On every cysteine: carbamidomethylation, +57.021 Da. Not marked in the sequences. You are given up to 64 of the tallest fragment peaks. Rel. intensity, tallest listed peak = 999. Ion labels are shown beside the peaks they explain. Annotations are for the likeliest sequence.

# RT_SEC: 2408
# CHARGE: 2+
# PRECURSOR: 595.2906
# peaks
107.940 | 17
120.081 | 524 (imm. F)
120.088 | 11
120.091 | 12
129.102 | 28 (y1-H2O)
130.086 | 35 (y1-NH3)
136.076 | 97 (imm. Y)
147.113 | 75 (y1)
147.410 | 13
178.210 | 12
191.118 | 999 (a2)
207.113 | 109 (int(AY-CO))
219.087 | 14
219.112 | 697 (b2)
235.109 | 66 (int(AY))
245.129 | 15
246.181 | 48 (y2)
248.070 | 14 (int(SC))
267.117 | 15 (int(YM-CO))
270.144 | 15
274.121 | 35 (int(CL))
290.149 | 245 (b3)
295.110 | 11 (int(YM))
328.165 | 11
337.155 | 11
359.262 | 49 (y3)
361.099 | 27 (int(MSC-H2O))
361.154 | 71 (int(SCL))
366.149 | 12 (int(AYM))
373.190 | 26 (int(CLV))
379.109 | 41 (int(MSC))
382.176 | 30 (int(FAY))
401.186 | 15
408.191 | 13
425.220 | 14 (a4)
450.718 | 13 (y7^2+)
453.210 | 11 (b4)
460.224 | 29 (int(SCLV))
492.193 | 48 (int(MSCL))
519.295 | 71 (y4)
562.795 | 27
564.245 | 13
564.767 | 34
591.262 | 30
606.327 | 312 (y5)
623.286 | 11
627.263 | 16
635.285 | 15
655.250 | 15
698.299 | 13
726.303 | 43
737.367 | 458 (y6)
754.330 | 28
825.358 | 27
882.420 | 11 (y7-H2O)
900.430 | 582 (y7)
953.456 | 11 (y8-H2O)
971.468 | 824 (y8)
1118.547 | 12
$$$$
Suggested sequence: AFAYMSCLVK, 99%
Modifications: only the fixed ones
Chemical formula: C54H84N12O14S2
Calculated mass: 1188.5671 Da
Mass error: -0.4 ppm
Measured neutral mass: 1188.567 Da

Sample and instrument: Synthetic tryptic peptides representing human proteins were made in pools of about 1,000 peptides and measured by LC-MS/MS. Runs differ by peptide pool and by fragmentation method (HCD, CID, ETD, EThCD), to build a spectral library for deep-learning spectrum prediction. Sample details: run type: standard; material: synthetic tryptic peptide pool. Instrument: Orbitrap Fusion ETD; fragmentation: HCD. Material: synthetic peptides.